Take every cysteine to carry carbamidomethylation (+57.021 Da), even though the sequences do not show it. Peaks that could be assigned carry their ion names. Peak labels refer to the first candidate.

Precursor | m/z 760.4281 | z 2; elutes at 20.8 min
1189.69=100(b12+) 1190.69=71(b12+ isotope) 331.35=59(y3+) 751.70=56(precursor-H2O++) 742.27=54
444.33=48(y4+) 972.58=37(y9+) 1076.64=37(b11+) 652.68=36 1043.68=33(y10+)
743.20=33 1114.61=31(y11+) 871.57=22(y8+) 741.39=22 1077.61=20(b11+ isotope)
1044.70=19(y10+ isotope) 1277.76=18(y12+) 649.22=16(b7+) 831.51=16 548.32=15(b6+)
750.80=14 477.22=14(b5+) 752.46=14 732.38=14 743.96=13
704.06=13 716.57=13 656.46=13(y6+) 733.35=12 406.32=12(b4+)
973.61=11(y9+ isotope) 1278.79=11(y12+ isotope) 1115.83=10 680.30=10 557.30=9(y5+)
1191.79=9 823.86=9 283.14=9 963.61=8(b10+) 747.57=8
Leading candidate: GGKYAATSQVLLPSK
Match probability: 99%
Chemical formula: C68H114N18O21; Calculated mass: 1518.8406 Da; Matched intensity: 68%; Bonds covered: 9 of 14; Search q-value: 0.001; Stretches of unproven order: G1-K3, S8-Q9, P13-K15

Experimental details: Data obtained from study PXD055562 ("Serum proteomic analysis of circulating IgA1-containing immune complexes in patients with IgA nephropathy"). This one is from Homo sapiens. Conditions of this sample: material: blood serum. The proteins were cleaved with trypsin. Source instrument: LTQ Orbitrap Velos. Expect fragment mass errors of up to 0.5 m/z.